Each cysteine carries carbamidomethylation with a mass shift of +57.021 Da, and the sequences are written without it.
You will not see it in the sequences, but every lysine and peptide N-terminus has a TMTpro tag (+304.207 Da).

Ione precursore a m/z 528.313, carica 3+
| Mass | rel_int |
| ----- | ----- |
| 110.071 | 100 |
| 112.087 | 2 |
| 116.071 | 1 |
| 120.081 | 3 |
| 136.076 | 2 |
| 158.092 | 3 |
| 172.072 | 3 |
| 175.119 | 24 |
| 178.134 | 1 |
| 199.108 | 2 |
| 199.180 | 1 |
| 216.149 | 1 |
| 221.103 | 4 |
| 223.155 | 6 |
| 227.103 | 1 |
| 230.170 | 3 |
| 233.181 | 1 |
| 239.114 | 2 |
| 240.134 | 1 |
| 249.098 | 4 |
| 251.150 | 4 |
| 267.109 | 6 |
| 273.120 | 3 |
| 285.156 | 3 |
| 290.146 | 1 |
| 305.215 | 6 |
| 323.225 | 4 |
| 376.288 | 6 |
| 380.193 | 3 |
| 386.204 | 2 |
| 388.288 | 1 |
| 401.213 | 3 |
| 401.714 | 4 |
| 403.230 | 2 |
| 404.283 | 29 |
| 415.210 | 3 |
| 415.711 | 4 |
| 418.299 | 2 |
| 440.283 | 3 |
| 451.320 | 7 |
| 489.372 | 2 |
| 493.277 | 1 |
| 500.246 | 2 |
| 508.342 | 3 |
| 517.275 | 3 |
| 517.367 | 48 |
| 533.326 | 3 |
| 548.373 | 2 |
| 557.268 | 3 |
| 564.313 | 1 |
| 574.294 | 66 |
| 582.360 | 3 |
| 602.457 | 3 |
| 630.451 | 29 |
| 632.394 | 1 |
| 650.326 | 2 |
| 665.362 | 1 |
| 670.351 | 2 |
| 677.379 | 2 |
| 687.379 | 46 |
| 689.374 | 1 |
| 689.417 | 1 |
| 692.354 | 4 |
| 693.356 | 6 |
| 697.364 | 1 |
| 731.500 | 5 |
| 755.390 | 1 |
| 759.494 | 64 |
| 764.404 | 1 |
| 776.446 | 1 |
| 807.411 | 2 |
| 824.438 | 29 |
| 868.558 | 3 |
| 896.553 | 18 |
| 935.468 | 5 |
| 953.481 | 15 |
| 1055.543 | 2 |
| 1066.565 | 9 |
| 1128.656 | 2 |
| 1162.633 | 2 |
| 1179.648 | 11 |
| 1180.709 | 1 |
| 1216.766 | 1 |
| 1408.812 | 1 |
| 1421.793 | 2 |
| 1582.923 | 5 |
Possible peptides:
#1 VLIEHIGNLDR [confident, 99%]
Formula: C64[13C]7H120N18[15N]2O20
Calculated mass: 1581.9163 Da
Matched intensity: 86%
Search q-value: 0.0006
Source protein: Clathrin heavy chain 1 (Cltc, P11442)
Protein's organism: Rattus norvegicus
Measured neutral mass: 1581.917 Da
Order not shown by the fragments: none
Interpreted peaks: 110.071 Imm-H; 112.087 Imm-R-17; 158.092 y1-17; 172.072 int(GN); 175.119 y1; 223.155 int(HI-28); 239.114 int(EH-28); 249.098 int(EH-18); 251.150 int(HI); 267.109 int(EH); 273.120 y2-17; 285.156 int(IGN); 290.146 y2; 305.215 whole tag; 376.288 a1; 380.193 int(IEH); 386.204 y3-17; 403.230 y3; 404.283 b1; 489.372 a2; 493.277 int(LIEH); 500.246 y4-17; 517.275 y4; 517.367 b2; 557.268 y5-17; 574.294 y5; 602.457 a3; 630.451 b3; 670.351 y6-17; 687.379 y6; 731.500 a4; 759.494 b4; 807.411 y7-17; 824.438 y7; 868.558 a5; 896.553 b5; 935.468 y8-18; 953.481 y8; 1066.565 y9; 1179.648 y10; 1180.709 b8; 1408.812 b10; 1582.923 precursor

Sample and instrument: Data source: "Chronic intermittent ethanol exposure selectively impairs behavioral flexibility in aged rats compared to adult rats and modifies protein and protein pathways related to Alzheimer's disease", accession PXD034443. The sample was obtained from Rattus norvegicus. Experimental condition: material: hippocampus; time: young adult (8 weeks old at start); tmt mix: ethanol gavage and water gavage rats; fraction: 6. Digestion protease: trypsin. MS instrument: Q Exactive HF.